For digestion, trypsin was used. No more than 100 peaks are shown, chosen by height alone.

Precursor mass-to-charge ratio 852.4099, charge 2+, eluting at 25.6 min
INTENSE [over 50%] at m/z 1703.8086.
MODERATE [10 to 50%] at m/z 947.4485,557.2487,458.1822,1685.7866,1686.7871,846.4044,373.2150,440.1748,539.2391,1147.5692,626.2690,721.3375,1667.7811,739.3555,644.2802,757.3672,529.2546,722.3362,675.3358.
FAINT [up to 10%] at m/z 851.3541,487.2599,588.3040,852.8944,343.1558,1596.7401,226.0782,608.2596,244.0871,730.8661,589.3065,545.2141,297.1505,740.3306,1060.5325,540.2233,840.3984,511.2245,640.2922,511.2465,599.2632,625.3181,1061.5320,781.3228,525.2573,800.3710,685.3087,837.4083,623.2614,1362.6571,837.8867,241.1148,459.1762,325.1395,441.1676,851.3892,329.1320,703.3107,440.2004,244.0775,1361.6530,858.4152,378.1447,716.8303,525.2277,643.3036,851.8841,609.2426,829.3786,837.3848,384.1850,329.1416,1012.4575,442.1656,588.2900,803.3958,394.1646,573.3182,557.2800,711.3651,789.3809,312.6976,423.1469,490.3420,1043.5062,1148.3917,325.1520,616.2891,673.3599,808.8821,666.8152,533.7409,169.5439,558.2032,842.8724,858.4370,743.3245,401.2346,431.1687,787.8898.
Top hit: (+57.02)-EGVDVSITGNSTNPTR (weak); or E(+57.02)GVDVSITGNSTNPTR (very weak)
The site of the modification is ambiguous.
Identified fragments for the first candidate: 226.0782 = b2-18 | 244.0871 = b2 | 325.1520 = b3-18 | 343.1558 = b3 | 373.2150 = y3 | 401.2346 = internal VSIT | 440.1748 = b4-18 | 458.1822 = b4 | 487.2599 = y4 | 529.2546 = a5 | 539.2391 = b5-18 | 557.2487 = b5 | 588.3040 = y5 | 589.3065 = y5 isotope | 616.2891 = a6 | 626.2690 = b6-18 | 644.2802 = b6 | 675.3358 = y6 | 730.8661 = y14^2 | 739.3555 = b7-18 | 757.3672 = b7 | 789.3809 = y7 | 829.3786 = y8-17 | 840.3984 = b8-18 | 846.4044 = y8 | 858.4152 = b8 | 947.4485 = y9 | 1012.4575 = b10-17 | 1043.5062 = y10-17 | 1060.5325 = y10 | 1061.5320 = y10 isotope | 1147.5692 = y11 | 1361.6530 = y13 | 1362.6571 = y13 isotope | 1703.8086 = p